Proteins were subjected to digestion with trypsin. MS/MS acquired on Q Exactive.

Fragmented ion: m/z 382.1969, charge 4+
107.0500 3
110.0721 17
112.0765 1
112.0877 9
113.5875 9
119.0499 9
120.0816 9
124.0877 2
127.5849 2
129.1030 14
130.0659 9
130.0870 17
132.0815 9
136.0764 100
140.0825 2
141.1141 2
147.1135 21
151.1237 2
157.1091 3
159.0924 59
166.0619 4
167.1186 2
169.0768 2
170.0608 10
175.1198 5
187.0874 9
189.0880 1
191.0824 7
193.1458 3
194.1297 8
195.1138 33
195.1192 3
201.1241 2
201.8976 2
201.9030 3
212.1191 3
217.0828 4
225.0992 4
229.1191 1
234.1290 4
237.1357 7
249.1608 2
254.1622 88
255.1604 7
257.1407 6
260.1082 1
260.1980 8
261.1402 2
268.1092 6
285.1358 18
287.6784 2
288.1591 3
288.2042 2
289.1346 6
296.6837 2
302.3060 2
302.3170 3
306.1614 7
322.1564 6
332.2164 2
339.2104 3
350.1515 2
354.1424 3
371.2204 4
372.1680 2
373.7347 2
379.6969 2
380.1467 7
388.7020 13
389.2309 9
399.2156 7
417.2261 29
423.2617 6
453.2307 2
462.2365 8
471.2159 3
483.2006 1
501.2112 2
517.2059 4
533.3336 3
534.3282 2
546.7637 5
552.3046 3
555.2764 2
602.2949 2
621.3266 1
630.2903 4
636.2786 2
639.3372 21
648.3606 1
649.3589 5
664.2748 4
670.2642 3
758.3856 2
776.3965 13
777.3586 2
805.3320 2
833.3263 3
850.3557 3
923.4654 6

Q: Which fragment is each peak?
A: y(1) +K 147.1135, y(2) +L 260.1980, y(3) +Y 423.2617, y(4) +E 552.3046, y(5) +S 639.3372, y(6) +H 776.3965, y(6)(2+) 388.7020, y(7) +F 923.4654, y(7)(2+) 462.2365, y(8)(2+) +W 555.2764, b(2) +RP 254.1622, b(2)(2+) 127.5849, b(3) +Y 417.2261, y(1)-H2O 129.1030, y(1)-NH3 130.0870, y(5)-H2O 621.3266, y(6)-H2O 758.3856, y(6)-H2O(2+) 379.6969, y(7)-H2O(2+) 453.2307, y(8)-NH3(2+) 546.7637, b(2)-NH3 237.1357, b(3)-H2O 399.2156, a(3) 389.2309, SE-CO internal 189.0880, SE internal 217.0828, HS internal 225.0992, FH-CO internal 257.1407, FH internal 285.1358, YW-CO internal 322.1564, YW internal 350.1515, HSE internal 354.1424, FHS internal 372.1680, SEY internal 380.1467, WFH internal 471.2159, FHSE internal 501.2112, HSEY internal 517.2059, immonium H 110.0721, immonium R-NH3 112.0877, immonium F 120.0816, immonium Y 136.0764, immonium W 159.0924

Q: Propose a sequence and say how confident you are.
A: RPYWFHSEYLK (confident)